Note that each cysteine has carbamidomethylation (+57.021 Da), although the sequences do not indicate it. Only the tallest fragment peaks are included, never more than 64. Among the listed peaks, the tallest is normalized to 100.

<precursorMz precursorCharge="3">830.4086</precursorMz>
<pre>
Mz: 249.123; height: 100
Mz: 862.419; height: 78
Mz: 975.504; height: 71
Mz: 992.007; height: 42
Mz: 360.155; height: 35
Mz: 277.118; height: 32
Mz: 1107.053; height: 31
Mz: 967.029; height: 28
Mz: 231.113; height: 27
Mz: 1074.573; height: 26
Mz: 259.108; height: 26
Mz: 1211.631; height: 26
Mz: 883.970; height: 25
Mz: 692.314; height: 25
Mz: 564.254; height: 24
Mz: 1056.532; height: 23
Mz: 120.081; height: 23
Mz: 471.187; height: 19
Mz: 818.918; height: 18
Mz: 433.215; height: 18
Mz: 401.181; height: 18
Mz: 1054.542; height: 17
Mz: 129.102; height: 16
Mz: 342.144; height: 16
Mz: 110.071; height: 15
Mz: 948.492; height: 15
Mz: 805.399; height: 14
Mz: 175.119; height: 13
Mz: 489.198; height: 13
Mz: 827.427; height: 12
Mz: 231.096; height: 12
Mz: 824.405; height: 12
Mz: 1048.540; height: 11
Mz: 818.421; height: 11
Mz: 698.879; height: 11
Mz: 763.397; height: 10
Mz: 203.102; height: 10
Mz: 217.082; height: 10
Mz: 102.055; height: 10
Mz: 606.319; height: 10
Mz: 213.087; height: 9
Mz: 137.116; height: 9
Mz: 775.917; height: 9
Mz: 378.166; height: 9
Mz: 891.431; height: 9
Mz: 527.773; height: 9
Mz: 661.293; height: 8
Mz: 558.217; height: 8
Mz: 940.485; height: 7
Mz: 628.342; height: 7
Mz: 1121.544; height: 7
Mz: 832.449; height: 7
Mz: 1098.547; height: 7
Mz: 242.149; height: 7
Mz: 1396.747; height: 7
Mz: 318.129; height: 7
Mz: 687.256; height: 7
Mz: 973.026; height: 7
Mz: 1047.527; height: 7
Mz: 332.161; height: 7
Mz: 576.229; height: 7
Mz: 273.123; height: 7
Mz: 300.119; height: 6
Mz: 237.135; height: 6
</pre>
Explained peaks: 102.055 = a1 | 110.071 = imm H | 120.081 = imm F | 175.119 = y1 | 203.102 = internal TE-28 | 213.087 = internal TE-18 | 217.082 = internal ES | 231.096 = internal TE | 237.135 = internal HV | 242.149 = internal LQ | 249.123 = a2 | 259.108 = b2-18 | 277.118 = b2 | 300.119 = internal TES-18 | 318.129 = internal TES | 360.155 = b3-18 | 378.166 = b3 | 433.215 = y4 | 489.198 = b4-18 | 564.254 = y5 | 576.229 = b5-18 | 606.319 = y11^2+ | 692.314 = y6 | 698.879 = y13^2+ | 763.397 = y14^2+ | 805.399 = y7 | 818.421 = y15-18^2+ | 818.918 = y15-17^2+ | 824.405 = prec-18^3+ | 827.427 = y15^2+ | 862.419 = y8 | 883.970 = y16^2+ | 948.492 = y17^2+ | 975.504 = y9 | 992.007 = y18^2+ | 1047.527 = y19-18^2+ | 1056.532 = y19^2+ | 1074.573 = y10 | 1098.547 = y20-17^2+ | 1107.053 = y20^2+ | 1211.631 = y11 | 1396.747 = y13
Top candidate: EFTESQ[Deamidated]LQEGKHVIGLQMGSNR
Match confidence: 0.99
Alternatives: none in contention
Formula: C105H169N31O37S | Mass error: +0.9 ppm | From protein: Transgelin (TAGLN, Q01995) | Taxon: Homo sapiens

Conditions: Organism(s): Homo sapiens. Conditions of this sample: material: prostate tissue, FFPE radical prostatectomy; extract: whole cell protein extract, FASP digest; method: super-SILAC spike-in, SAX fractionation, Q Exactive. Proteins were proteolysed with trypsin. Ions fragmented via HCD.